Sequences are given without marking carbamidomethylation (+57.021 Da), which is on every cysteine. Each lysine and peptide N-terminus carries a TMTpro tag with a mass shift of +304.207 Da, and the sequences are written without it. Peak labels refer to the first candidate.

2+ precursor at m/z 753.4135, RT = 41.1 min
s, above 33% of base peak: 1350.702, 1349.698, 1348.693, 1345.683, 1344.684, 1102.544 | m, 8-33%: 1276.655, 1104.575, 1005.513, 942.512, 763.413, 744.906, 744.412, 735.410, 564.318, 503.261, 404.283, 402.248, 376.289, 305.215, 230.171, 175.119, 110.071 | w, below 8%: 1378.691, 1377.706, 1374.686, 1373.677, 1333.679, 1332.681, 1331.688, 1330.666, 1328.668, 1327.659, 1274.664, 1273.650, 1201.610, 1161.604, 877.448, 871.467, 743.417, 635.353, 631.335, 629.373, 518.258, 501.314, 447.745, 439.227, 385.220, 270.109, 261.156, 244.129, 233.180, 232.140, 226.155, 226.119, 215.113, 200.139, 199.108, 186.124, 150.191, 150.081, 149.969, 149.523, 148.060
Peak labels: y1 = 175.119; y2 = 232.140; y4 = 402.248; y5 = 501.314; y6 = 629.373; y7 = 743.417; y8 = 871.467; y9 = 942.512; y10 = 1102.544; b1 = 404.283; b2 = 564.318; b3 = 635.353; b4 = 763.413; b5 = 877.448; b6 = 1005.513; b7 = 1104.575; b8 = 1161.604; b10 = 1331.688; y2-17 = 215.113; y4-17 = 385.220; a1 = 376.289; a4 = 735.410; prec-18^2 = 744.412; prec-17^2 = 744.906; cleaved tag = 305.215; b10+i = 1332.681; b10+2i = 1333.679
Putative IDs:
1) VCAQNQVGIGR (99%)
Elemental formula: C56[13C]7H109N19[15N]2O19S
Monoisotopic mass: 1504.8105 Da
Source protein: Titin (TTN, Q8WZ42)
Species: Homo sapiens
Observed mass: 1504.812 Da

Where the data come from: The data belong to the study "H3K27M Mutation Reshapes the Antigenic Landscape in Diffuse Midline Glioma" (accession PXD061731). Derived from Homo sapiens. Experimental condition: strain: BT245; material: cells; genotype: H3K27M mutant (parental); health: diffuse midline glioma, H3K27-altered; treatment: untreated; medium: tumour stem medium; extract: HLA class I immunoprecipitation (W6/32). Proteins were subjected to digestion with trypsin. Instrument used: Orbitrap Exploris 480. Fragmentation used: HCD.